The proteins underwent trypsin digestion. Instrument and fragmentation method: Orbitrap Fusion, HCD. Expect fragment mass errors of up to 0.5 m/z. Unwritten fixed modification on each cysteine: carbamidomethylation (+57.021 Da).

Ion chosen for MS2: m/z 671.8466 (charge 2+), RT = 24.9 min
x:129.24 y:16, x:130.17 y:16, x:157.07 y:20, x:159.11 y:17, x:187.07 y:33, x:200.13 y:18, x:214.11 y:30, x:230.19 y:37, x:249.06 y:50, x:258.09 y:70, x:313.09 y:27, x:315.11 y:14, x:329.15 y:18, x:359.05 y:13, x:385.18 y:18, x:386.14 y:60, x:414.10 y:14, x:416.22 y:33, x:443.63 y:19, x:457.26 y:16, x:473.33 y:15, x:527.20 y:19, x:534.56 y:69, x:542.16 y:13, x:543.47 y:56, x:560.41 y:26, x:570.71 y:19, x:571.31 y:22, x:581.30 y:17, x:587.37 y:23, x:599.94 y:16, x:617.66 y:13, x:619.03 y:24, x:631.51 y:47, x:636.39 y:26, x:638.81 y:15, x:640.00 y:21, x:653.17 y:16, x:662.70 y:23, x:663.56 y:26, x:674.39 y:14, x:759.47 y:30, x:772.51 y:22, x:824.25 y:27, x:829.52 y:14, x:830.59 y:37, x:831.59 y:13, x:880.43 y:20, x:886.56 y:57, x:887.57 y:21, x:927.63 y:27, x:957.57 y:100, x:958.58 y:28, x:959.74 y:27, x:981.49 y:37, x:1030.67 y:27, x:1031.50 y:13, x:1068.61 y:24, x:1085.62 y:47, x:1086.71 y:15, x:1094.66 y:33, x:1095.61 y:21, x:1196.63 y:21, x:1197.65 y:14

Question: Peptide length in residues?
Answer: 12 amino acid residues.

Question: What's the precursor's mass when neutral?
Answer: Subtract 1.00728 from the m/z and multiply the result by 2: 1341.679 Da.

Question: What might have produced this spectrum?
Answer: AWQANVTRPGDK
Match probability: 99%

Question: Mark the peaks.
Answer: y1-H2O+ = 129.24, y1-NH3+ = 130.17, immonium W = 159.11, a2+ = 230.19, b2+ = 258.09, b3+ = 386.14, y4+ = 416.22, b4+ = 457.26, y10++ = 543.47, b5+ = 571.31, y11++ = 636.39, y7+ = 772.51, y8+ = 886.56, y8+ iso1 = 887.57, b8+ = 927.63, y9+ = 957.57, y9+ iso1 = 958.58, y10-NH3+ = 1068.61, y10+ = 1085.62, y10+ iso1 = 1086.71, b11+ = 1196.63, b11+ iso1 = 1197.65